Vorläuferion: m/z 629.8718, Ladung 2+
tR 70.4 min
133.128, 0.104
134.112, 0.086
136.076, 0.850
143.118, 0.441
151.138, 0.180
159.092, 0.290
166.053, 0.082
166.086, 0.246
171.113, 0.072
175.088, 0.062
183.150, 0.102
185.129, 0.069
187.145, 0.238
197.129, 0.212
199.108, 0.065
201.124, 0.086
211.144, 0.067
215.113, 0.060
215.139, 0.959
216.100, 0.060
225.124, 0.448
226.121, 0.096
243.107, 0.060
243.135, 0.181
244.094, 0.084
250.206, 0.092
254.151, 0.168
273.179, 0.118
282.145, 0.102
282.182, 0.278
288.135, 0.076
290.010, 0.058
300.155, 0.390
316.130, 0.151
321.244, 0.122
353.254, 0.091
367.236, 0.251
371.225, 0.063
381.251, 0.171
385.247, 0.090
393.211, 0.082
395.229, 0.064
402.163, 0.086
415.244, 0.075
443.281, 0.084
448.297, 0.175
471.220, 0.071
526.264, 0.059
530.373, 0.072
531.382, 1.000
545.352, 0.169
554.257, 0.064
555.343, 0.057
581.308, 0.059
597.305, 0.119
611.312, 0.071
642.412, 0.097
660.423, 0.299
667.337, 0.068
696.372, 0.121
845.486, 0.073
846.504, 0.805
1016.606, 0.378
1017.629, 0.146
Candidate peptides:
- ELGIWEPLAVK[Label:2H(4)] [99%]
Molecular formula: C60H91[2H]4N13O16 | Precursor mass error: +1.6 ppm | Matched intensity: 62% | Cleavages seen: 8 of 10 | Protein match: T-complex protein 1 subunit gamma (CCT3, P49368) | Protein positions: 492-502 | Taxon: Homo sapiens | Order not shown by the fragments: E1-L2, P7-L8
Labelled peaks:
ion	m/z
y(1)-H2O	133.128
y(1)-NH3	134.112
int. LG-CO	143.118
y(1)	151.138
imm(W)	159.092
int. LG	171.113
int. PL-CO	183.150
int. LA	185.129
int. PL	211.144
a(2)	215.139
b(2)-H2O	225.124
b(2)	243.135
y(2)	250.206
b(3)-H2O	282.145
int. PLA	282.182
int. WE-CO	288.135
b(3)	300.155
int. WE	316.130
y(3)	321.244
int. PLAV	381.251
b(4)-H2O	395.229
y(7)-NH3 2+	415.244
int. IWEP	526.264
y(5)	531.382
b(5)-H2O	581.308
y(6)-H2O	642.412
y(6)	660.423
y(7)	846.504
y(9)	1016.606

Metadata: Sample: Homo sapiens. SILAC HAP1 lysates (RIPA, 500 mM NaCl, sonication) pooled 1:1:1, acetone precipitated, trypsin digested; diGly antibody or TiO2 enrichment, SCX fractionation, StageTips; nanoLC C18 55 cm, DDA top15 HCD on Orbitrap. Recorded for this sample: strain: HAP1; material: cells; dose: 5 µM; time: 4 hours; extract: diGly (ubiquitin remnant) peptide enrichment. The proteins had been digested by trypsin. Fragmentation: HCD; instrument: Q Exactive Plus.